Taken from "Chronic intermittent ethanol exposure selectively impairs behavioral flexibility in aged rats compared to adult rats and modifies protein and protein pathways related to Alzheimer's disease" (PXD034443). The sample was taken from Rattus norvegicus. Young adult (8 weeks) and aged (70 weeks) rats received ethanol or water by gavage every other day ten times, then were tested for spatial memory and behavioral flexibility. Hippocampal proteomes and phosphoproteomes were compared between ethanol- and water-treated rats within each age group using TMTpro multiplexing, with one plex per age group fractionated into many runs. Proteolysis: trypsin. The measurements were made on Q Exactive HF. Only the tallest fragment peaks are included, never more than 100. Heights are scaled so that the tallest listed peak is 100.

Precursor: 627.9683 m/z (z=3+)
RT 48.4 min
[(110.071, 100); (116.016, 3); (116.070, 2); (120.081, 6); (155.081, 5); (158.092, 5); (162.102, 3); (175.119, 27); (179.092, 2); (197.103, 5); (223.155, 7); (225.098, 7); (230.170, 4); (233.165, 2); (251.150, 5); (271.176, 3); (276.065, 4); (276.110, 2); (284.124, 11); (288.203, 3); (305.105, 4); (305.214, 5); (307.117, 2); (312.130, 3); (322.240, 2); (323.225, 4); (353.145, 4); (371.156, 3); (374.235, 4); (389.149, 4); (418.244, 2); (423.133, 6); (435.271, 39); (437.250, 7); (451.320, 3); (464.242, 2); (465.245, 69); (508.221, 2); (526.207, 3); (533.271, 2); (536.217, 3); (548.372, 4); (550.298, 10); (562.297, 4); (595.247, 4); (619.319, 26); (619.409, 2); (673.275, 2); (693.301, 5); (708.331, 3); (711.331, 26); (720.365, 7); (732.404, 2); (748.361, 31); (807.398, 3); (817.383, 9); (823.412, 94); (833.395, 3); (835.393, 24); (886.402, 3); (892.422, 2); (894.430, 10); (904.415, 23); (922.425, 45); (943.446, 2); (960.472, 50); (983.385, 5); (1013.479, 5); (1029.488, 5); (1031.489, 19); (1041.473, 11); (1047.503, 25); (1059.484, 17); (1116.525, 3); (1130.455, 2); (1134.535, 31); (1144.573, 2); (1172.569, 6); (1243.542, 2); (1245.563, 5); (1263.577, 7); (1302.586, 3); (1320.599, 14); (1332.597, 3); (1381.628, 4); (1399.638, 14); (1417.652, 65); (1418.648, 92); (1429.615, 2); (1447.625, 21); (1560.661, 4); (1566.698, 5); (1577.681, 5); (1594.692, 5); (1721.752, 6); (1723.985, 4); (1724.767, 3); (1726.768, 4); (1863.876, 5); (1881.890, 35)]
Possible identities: {"(tmtpro)-C(cam)PGESSHIC(cam)DFIR": 0.99}
Elemental formula: C73[13C]7H125N21[15N]2O25S2 | Theoretical neutral mass: 1880.8834 Da | Precursor error: -0.2 ppm | Cleavages seen: 12 of 12 | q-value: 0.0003 | From protein: Palmitoyl-protein thioesterase 1 (Ppt1, P45479) | Neutral mass: 1880.883 Da
Peaks accounted for: immonium H = 110.07, y6 = 823.41, y12 isotope = 1418.65, b1 = 465.25, y12 = 1417.65, y7 = 960.47, b6 = 922.43, y3 = 435.27, prec = 1881.89, y9 = 1134.54, b4 = 748.36, y1 = 175.12, b3 = 619.32, y8 = 1047.50, b5 = 835.39, b6-H2O = 904.42, b10 = 1447.63, a7 = 1031.49, b7 = 1059.48, y12-H2O = 1399.64, y11 = 1320.60, b7-H2O = 1041.47, internal PGE = 284.12, a6 = 894.43, y4 = 550.30, b5-H2O = 817.38, a1 = 437.25, internal HI-CO = 223.16, y10 = 1263.58, a4 = 720.37, internal SH = 225.10, internal C(cam)DF = 423.13, immonium F = 120.08, b8 = 1172.57, internal HI = 251.15, internal PG = 155.08, y1-NH3 = 158.09, internal SH-CO = 197.10, y8-H2O = 1029.49, intact tag = 305.21, a11 = 1566.70, y5-NH3 = 693.30, y10-H2O = 1245.56, b11 = 1594.69, internal PGESSH = 595.25, internal C(cam)D = 276.07, b2 = 562.30, internal IC(cam)D = 389.15, y2-NH3 = 271.18, a5 = 807.40, y9-H2O = 1116.53, internal IC(cam)DF = 536.22, y2 = 288.20, internal SSH = 312.13, b9 = 1332.60, internal HIC(cam)D = 526.21, internal PGES = 371.16, y11-H2O = 1302.59, y3-NH3 = 418.24, a8 = 1144.57, y4-NH3 = 533.27, y7-NH3 = 943.45, b10-H2O = 1429.62